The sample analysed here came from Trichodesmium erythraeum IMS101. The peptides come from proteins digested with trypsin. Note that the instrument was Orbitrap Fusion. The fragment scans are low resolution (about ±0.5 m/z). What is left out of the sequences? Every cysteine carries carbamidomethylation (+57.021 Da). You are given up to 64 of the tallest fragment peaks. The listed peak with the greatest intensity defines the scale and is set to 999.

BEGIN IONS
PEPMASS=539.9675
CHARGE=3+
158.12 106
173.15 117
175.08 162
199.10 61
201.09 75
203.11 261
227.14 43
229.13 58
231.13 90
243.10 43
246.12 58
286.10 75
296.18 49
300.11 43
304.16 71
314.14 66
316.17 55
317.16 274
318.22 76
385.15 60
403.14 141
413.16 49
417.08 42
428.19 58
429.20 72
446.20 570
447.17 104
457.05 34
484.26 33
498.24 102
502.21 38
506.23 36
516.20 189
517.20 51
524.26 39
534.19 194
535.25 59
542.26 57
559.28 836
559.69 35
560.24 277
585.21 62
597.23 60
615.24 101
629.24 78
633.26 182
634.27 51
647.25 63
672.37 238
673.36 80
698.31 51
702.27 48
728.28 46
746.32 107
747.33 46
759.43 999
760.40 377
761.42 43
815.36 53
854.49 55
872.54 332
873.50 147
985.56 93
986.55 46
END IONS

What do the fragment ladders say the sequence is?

Neutral precursor mass: 1616.881 Da, from m/z 539.9675 at charge 3+.

y series, C-terminal residue first, counted from water plus a proton (19.018):
y1 175.08: +156.06 = R
y2 246.12: +71.04 = A
y3 317.16: +71.04 = A
y4 446.20: +129.04 = E
y5 559.28: +113.08 = L/I
y6 672.37: +113.09 = L/I
y7 759.43: +87.06 = S
y8 872.54: +113.11 = L/I
y9 985.56: +113.02 = L/I
Difference between MH+ and the last y ion: 632.33 = a gap (residues unknown)

b ladder from the N-terminus, baseline proton = 1.007:
b2 231.13: +230.12 = a gap, perhaps D + D, or E + T, or M + V
b 534.19: +303.06 = a gap, perhaps F + R, or M(+15.99) + R
b 633.26: +99.07 = V
b 746.32: +113.06 = L/I

So far the sequence reads [230.12 Da][303.06 Da]VLLSLLEAAR, with masses in place of the unread parts. L = Leu or Ile.

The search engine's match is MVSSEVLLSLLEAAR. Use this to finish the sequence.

MV weighs 230.109, for the gap of 230.12.
SSE weighs 303.107, for the gap of 303.06.
The whole peptide comes to 1616.881 Da, against 1616.881 measured.

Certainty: 0.99
Ion assignments:
ion	m/z
y1	175.08
y2	246.12
y3	317.16
y4	446.20
y5	559.28
y6	672.37
y7	759.43
y8	872.54
y9	985.56
b2	231.13
b5	534.19
b6	633.26
b7	746.32
y1-NH3	158.12
y2-NH3	229.13
y4-NH3	429.20
y5-NH3	542.26
y8-H2O	854.49
b5-H2O	516.20
b6-H2O	615.24
a2	203.11
a5	506.23
y4 isotope	447.17
b5-H2O isotope	517.20
b5 isotope	535.25
b6 isotope	634.27
y6 isotope	673.36
b7 isotope	747.33
y7 isotope	760.40
y8 isotope	873.50
y9 isotope	986.55